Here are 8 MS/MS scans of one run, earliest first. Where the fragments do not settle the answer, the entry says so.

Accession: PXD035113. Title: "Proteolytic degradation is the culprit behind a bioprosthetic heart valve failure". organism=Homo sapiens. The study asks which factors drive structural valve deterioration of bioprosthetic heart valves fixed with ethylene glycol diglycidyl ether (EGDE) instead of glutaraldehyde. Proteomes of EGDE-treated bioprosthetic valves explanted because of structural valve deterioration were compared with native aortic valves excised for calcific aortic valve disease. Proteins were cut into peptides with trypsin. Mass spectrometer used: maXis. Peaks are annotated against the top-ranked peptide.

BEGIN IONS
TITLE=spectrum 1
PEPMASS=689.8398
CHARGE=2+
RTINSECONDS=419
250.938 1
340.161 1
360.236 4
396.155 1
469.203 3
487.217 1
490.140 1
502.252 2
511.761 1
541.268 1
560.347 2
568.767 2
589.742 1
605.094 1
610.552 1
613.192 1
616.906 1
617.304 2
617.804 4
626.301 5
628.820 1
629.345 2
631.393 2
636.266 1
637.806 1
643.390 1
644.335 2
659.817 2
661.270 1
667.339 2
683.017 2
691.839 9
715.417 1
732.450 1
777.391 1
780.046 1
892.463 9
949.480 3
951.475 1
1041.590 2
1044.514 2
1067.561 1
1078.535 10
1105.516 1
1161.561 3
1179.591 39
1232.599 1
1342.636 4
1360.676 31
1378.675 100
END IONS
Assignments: b4-H2O+ (340.161), y3+ (360.236), b5-H2O+ (469.203), b5+ (487.217), y9-H2O++ (502.252), y5+ (560.347), y12-NH3++ (617.304), y6+ (631.393), y7-NH3+ (715.417), y7+ (732.450), y8+ (892.463), y10+ (1078.535), y11-H2O+ (1161.561), y11+ (1179.591), y12-H2O+ (1232.599), prec+ (1378.675)
Peptide: [+57.0215]-AATGEC[+57.0215]TATVGKR, moderate, 65% / something unlisted, very low, 35%
Neutral mass: 1377.665 Da

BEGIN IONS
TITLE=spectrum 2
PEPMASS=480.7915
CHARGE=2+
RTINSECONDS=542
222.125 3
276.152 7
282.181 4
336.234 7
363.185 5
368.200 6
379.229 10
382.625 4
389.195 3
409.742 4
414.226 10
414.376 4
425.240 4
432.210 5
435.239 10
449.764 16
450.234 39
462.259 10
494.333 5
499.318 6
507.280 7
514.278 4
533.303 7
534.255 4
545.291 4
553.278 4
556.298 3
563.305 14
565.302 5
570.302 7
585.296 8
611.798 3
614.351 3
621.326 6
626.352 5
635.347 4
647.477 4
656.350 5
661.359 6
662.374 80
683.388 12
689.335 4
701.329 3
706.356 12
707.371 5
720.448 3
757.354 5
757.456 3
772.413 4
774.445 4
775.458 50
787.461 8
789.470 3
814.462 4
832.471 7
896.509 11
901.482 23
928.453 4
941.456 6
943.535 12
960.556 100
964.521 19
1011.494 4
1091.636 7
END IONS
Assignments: y2+ (276.152), b2-NH3+ (282.181), y3+ (363.185), y7-H2O++ (379.229), y4-H2O+ (432.210), b4-NH3+ (494.333), y5-H2O+ (545.291), y5+ (563.305), y6+ (662.374), y7-H2O+ (757.456), y7+ (775.458), b7+ (814.462)
Peptide: [+57.0215]-KLVLSSEK, low, 55% / K[+57.0215]LVLSSEK, very low, 20% / something unlisted, very low, 25%
Neutral mass: 959.568 Da

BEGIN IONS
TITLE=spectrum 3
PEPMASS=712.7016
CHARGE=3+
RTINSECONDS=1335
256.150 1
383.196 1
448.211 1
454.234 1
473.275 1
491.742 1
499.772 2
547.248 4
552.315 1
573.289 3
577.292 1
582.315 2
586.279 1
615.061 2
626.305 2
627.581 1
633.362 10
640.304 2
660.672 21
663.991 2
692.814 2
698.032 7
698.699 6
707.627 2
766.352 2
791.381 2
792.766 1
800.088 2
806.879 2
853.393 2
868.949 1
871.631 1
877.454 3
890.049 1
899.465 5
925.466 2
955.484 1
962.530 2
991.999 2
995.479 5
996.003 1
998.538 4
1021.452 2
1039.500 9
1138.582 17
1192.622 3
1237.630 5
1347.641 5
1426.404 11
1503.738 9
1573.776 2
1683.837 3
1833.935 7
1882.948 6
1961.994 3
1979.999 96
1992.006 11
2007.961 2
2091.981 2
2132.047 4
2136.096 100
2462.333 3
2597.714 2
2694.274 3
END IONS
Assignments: b3+ (383.196), b4+ (454.234), y8++ (499.772), y5+ (633.362), y17+++ (660.672), y15-NH3++ (868.949), y15++ (877.454), y7+ (899.465), b17++ (995.479), y8+ (998.538), b9+ (1039.500), b10+ (1138.582), b11+ (1237.630), b13+ (1503.738), y16+ (1882.948), y17-H2O+ (1961.994), y17+ (1979.999), prec+ (2136.096)
Peptide: [+57.0215]-VPEARPNSMVVEHPEFLK, high, 85% / something unlisted, very low, 15%
Backbone bonds with an ion: 9 of 17 | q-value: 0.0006 | Neutral mass: 2135.083 Da

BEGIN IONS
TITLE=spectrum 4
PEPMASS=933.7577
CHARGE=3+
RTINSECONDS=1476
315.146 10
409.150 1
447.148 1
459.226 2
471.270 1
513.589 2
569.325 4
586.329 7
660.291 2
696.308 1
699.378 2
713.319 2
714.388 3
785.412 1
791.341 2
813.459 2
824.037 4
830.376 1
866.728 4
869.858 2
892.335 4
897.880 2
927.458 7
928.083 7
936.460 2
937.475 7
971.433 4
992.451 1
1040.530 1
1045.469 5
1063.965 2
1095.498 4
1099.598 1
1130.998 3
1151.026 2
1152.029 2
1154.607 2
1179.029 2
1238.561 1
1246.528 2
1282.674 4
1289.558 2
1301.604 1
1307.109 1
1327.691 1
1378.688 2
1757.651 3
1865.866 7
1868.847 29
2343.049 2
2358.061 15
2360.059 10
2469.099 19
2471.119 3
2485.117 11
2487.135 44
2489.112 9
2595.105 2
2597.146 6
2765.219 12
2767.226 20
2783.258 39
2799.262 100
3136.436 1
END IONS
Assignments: b2+ (315.146), b6-NH3+ (696.308), y7+ (927.458), prec-NH3+++ (928.083), y8+ (1040.530), b19++ (1130.998), y20++ (1179.029), y22++ (1307.109), b20-CH4SO+ (2360.059), y21+ (2485.117), prec+ (2799.262)
Peptide: WQQGNVFS[-18.0106]C[+57.0215]SVM[+15.9949]HEALHNHYTQK, very low, 15% / WQQGNVFSC[+57.0215]S[-18.0106]VM[+15.9949]HEALHNHYTQK, very low, 15% / WQQGNVFSC[+57.0215]SVM[+15.9949]HE[-18.0106]ALHNHYTQK, very low, 5% / something unlisted, moderate, 65%
Neutral mass: 2798.251 Da

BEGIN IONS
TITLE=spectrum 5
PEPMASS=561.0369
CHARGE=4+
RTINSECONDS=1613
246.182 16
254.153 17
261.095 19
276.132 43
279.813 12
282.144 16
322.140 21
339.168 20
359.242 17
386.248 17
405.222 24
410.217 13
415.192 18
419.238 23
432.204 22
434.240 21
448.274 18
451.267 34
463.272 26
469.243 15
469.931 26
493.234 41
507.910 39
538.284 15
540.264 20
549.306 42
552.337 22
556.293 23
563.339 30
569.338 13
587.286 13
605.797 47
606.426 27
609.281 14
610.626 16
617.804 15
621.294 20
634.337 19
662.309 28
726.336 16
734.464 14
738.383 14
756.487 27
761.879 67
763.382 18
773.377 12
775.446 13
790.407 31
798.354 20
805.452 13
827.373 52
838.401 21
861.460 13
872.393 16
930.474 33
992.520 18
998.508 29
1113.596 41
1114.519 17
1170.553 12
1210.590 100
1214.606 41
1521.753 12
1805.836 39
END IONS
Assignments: none made
Peptide: unidentified
Neutral mass: 2240.118 Da

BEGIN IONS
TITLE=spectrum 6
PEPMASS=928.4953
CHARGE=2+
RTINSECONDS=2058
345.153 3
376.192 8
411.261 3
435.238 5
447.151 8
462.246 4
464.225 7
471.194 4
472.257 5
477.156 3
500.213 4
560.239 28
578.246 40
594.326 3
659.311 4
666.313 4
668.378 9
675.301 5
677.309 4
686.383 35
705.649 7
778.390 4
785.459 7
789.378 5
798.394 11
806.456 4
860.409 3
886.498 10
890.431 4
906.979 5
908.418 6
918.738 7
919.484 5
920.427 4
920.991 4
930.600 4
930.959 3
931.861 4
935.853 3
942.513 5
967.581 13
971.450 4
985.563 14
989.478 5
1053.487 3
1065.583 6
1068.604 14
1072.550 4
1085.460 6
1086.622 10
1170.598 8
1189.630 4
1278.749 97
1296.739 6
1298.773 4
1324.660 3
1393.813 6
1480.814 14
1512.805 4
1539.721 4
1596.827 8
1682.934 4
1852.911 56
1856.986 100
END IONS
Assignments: b3+ (376.192), y8-NH3++ (435.238), y4-H2O+ (472.257), b5-H2O+ (560.239), b5+ (578.246), y6-H2O+ (668.378), b6+ (675.301), y6+ (686.383), y7+ (785.459), y8+ (886.498), prec-H2O++ (919.484), y9+ (985.563), y10+ (1068.604), b11+ (1170.598), y12+ (1278.749), y14+ (1480.814)
Peptide: LFDSDPIT[-18.0106]VTVPVEVSR, low, 40% / something unlisted, low, 60%
Neutral mass: 1854.976 Da

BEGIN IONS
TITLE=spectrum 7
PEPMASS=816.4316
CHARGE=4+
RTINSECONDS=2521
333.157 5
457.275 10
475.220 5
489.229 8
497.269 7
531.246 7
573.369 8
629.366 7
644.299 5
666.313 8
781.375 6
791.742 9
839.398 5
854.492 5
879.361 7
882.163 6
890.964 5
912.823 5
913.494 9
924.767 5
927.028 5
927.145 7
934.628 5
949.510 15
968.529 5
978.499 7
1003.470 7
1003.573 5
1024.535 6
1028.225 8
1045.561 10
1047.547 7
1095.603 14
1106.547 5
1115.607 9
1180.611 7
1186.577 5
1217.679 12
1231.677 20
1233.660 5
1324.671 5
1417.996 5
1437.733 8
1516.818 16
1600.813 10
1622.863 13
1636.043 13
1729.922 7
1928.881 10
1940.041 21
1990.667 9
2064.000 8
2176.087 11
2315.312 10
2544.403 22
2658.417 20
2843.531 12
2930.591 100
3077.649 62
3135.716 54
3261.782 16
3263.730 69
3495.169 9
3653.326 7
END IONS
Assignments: none made
Peptide: no confident match
Neutral mass: 3261.697 Da

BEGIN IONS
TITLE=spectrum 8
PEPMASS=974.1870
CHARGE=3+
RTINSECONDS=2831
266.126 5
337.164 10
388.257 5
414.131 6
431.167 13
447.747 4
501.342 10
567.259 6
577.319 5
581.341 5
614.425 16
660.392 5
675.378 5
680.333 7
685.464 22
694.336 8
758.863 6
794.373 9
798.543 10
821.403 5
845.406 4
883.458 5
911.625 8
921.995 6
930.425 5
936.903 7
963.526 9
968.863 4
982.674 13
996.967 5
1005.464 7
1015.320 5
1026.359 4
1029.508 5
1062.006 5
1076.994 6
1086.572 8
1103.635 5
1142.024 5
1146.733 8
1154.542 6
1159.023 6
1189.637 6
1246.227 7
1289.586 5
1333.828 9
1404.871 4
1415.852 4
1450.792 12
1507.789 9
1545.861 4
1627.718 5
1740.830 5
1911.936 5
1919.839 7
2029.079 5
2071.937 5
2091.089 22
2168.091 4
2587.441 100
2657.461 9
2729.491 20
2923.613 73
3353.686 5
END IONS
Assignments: y3+ (388.257), y4+ (501.342), internal-PGK[+57.0215]QL (581.341), y5+ (614.425), y6+ (685.464), b11++ (694.336), b12++ (758.863), b13++ (794.373), y7+ (798.543), y8+ (911.625), y9+ (982.674), b17-NH3++ (996.967), b17++ (1005.464), b18++ (1062.006), y12+ (1333.828), y13+ (1404.871), y23-H2O+ (2587.441)
Peptide: WEDPGK[+57.0215]QLYNVEATSYALLALLQLK, very low, 20% / [+57.0215]-WEDPGKQLYNVEATSYALLALLQLK, very low, 15% / something unlisted, moderate, 65%
Neutral mass: 2919.539 Da